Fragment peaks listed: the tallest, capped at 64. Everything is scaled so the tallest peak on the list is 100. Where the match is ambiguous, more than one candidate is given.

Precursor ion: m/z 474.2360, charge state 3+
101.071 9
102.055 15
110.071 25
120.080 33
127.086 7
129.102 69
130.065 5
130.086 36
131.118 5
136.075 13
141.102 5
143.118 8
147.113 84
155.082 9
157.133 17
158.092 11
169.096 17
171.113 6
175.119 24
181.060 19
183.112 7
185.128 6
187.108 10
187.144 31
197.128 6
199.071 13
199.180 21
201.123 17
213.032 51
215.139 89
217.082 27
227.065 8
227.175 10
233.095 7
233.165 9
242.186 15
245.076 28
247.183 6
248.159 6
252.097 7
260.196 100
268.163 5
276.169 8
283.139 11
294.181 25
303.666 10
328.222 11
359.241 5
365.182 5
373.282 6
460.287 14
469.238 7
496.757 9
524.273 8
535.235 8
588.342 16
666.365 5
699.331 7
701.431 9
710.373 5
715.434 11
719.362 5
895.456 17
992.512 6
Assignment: EDALPGQK(+58.01)TEFK
Estimated probability: 0.75
Not ruled out: something else 0.25
Peaks accounted for:
- 101.071: imm(Q)
- 102.055: a1
- 120.080: imm(F)
- 129.102: y1-18
- 130.086: y1-17
- 147.113: y1
- 217.082: a2
- 227.065: b2-18
- 245.076: b2
- 276.169: y2-18
- 283.139: PGQ internal
- 294.181: y2
- 469.238: PGQK(+58.01) internal
- 496.757: y8(2+)
- 524.273: y4
- 699.331: PGQK(+58.01)TE internal
- 710.373: y5
- 895.456: y7
- 992.512: y8

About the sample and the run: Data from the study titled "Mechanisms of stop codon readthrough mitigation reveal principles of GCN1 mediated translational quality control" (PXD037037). Species in the dataset: Caenorhabditis elegans and Homo sapiens. Proteins were cut into peptides with trypsin. The measurements used Q Exactive HF as the mass spectrometer and HCD for fragmentation.